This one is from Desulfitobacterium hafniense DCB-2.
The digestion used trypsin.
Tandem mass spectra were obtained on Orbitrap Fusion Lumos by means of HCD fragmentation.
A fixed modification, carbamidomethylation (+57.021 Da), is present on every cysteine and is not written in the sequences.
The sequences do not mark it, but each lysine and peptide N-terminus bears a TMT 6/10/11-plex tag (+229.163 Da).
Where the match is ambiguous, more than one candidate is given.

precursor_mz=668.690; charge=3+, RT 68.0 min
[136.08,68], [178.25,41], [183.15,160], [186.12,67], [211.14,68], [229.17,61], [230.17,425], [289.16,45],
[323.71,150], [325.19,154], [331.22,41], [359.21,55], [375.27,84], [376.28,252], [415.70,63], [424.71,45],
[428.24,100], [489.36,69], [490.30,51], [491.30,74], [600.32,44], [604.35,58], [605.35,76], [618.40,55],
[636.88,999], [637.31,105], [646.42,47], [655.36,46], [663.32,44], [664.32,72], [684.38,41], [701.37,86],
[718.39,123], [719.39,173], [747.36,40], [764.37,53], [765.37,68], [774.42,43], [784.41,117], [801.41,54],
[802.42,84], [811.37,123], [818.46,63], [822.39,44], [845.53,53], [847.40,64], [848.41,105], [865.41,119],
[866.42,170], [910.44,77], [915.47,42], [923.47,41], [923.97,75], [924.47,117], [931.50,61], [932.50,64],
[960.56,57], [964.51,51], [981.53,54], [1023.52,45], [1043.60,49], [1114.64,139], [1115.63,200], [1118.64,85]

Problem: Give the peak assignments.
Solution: y_1 +K at 376.28; y_3 +NR at 646.42; y_3^2 at 323.71; y_6 +YGD at 981.53; y_10^2 at 684.38; b_1 +E at 359.21; b_3 +YD at 637.31; b_5 +SS at 811.37; b_6 +V at 910.44; b_7 +I at 1023.52; y_6-NH3 at 964.51; a_1 at 331.22; immonium Y at 136.08; tag ion at 230.17

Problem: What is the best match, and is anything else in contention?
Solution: EYDSSVIYGDNRK
Conf.: 99%

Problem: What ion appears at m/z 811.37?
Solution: The peak at m/z 811.37 is assigned to b_5, which represents the first 5 residues (EYDSS), charge 1+.